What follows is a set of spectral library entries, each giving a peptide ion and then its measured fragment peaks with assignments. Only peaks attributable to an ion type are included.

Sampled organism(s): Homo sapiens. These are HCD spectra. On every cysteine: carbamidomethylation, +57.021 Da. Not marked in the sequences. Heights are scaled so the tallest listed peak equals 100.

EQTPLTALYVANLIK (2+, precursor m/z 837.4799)
(101.071,21) <Imm-Q>
(102.055,19) <a1>
(129.103,47) <y1-H2O>
(130.086,12) <y1-NH3>
(136.076,40) <Imm-Y>
(147.113,46) <y1>
(230.115,8) <a2>
(240.098,100) <b2-H2O>
(241.081,6) <b2-NH3>
(258.109,62) <b2>
(260.196,19) <y2>
(268.167,9) <internal LTA-H2O>
(286.176,8) <internal LTA>
(294.181,35) <internal TPL-H2O>
(299.172,6) <internal ANL>
(312.190,37) <internal TPL>
(341.145,43) <b3-H2O>
(359.155,9) <b3>
(383.230,18) <internal PLTA>
(398.238,7) <internal VANL>
(438.199,20) <b4-H2O>
(487.327,9) <y4>
(558.359,28) <y5>
(657.432,20) <y6>
(723.363,6) <b7-H2O>
(820.500,53) <y7>
(933.578,37) <y8>
(1004.617,36) <y9>
(1105.664,71) <y10>
(1218.755,12) <y11>
(1315.802,77) <y12>
Estimated confidence: 0.99

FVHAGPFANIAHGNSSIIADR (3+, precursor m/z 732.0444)
(110.072,100) <Imm-H>
(120.081,38) <Imm-F>
(175.119,47) <y1>
(181.109,15) <internal HA-CO>
(209.103,29) <internal HA>
(219.150,15) <a2>
(226.119,6) <internal AGP>
(237.134,6) <internal VH>
(266.125,9) <internal HAG>
(361.183,7) <y3>
(366.191,8) <b3-H2O>
(384.202,38) <b3>
(455.239,12) <b4>
(512.262,7) <b5>
(535.273,23) <y10++>
(570.793,5) <y11++>
(649.997,24) <y19+++>
(719.868,5) <y14++>
(761.411,10) <y7>
(833.425,6) <y16-NH3++>
(841.933,14) <y16++>
(861.448,8) <y17-H2O++>
(870.441,26) <y17++>
(875.451,14) <y8>
(897.445,6) <y18-NH3++>
(905.959,16) <y18++>
(906.467,24) <y18++ isotope>
(932.477,56) <y9>
(941.463,12) <b9>
(974.489,9) <y19++>
(1052.519,6) <y10-NH3>
(1069.539,37) <y10>
(1125.579,8) <b11>
(1140.579,33) <y11>
(1367.698,7) <y13>
Estimated confidence: 0.99

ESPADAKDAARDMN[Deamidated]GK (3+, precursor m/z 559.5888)
(102.054,5) <a1>
(129.102,14) <y1-H2O>
(130.086,2) <y1-NH3>
(141.102,5) <internal PA-CO>
(147.112,5) <y1>
(169.096,3) <internal PA>
(189.086,14) <a2>
(199.071,8) <b2-H2O>
(204.133,24) <y2>
(217.081,7) <b2>
(284.124,10) <internal PAD>
(296.124,4) <b3-H2O>
(319.161,4) <y3>
(355.160,4) <internal PADA>
(432.203,11) <y8++>
(450.199,6) <y4>
(482.186,2) <b5-H2O>
(487.563,100) <y14+++>
(489.714,2) <y9++>
(516.573,13) <y15+++>
(545.246,2) <y10-NH3++>
(553.584,36) <prec-H2O+++>
(553.764,5) <y10++>
(580.762,4) <y11-NH3++>
(589.284,16) <y11++>
(605.277,2) <b12-H2O++>
(637.791,2) <y12-H2O++>
(646.797,25) <y12++>
(673.307,4) <y13-H2O++>
(682.314,29) <y13++>
(721.836,6) <y14-H2O++>
(728.305,8) <b14-H2O++>
(730.841,50) <y14++>
(765.835,2) <b15++>
(766.330,2) <b15++ isotope>
(774.351,4) <y15++>
(796.344,2) <b8-H2O>
(863.390,3) <y8>
(978.431,6) <y9>
Estimated confidence: 0.99

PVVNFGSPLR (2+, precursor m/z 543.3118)
(120.082,42) <Imm-F>
(169.134,73) <a2>
(175.120,9) <y1>
(183.150,1) <internal PL-CO>
(197.129,59) <b2>
(211.145,1) <internal PL>
(214.119,4) <internal VN>
(296.198,11) <b3>
(368.232,6) <y3-NH3>
(385.257,7) <y3>
(393.214,1) <b4-NH3>
(410.241,6) <b4>
(512.285,1) <y5-NH3>
(529.312,37) <y5>
(534.800,3) <prec-NH3++>
(676.381,27) <y6>
(773.399,7) <y7-NH3>
(790.424,60) <y7>
(872.461,4) <y8-NH3>
(889.492,100) <y8>
(988.562,15) <y9>
Estimated confidence: 0.99